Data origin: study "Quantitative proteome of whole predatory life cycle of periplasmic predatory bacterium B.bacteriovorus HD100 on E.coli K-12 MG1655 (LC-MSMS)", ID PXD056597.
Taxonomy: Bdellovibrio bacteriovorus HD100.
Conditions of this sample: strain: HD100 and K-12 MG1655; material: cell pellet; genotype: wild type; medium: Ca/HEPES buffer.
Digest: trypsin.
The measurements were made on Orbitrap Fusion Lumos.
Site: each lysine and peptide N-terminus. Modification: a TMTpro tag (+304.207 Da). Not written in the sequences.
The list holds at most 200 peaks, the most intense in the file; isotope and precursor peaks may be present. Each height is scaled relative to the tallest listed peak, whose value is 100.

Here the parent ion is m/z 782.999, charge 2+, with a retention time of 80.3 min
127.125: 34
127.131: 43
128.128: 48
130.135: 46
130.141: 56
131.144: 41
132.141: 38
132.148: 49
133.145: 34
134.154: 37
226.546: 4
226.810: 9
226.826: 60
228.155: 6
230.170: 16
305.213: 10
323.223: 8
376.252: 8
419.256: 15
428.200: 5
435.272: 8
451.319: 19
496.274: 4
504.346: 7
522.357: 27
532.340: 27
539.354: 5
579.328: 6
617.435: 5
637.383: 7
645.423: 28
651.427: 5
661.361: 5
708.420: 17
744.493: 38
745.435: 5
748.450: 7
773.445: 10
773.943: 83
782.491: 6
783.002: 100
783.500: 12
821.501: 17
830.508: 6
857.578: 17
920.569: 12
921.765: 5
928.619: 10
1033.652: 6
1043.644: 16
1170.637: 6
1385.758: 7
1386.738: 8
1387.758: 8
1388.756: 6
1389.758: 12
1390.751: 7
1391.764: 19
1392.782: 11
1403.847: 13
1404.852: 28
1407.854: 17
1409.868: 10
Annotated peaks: 451.319 y1; 522.357 y2; 637.383 y3; 708.420 y4; 821.501 y5; 920.569 y6; 1033.652 y7; 419.256 b1; 532.340 b2; 645.423 b3; 744.493 b4; 857.578 b5; 928.619 b6; 1043.644 b7; 504.346 a2; 617.435 a3; 783.002 prec++; 305.213 tag ion; 127.125 reporter; 127.131 reporter; 128.128 reporter; 130.135 reporter; 130.141 reporter; 131.144 reporter; 132.141 reporter; 132.148 reporter; 133.145 reporter; 134.154 reporter; 783.500 prec++ isotope
Leading candidate: NLLVLADAK, probability 99%
PTMs: only the fixed ones | Bonds covered: 8 of 8 | Taxon: Bdellovibrio bacteriovorus | Precursor neutral mass: 1563.983 Da | Order taken from the database: none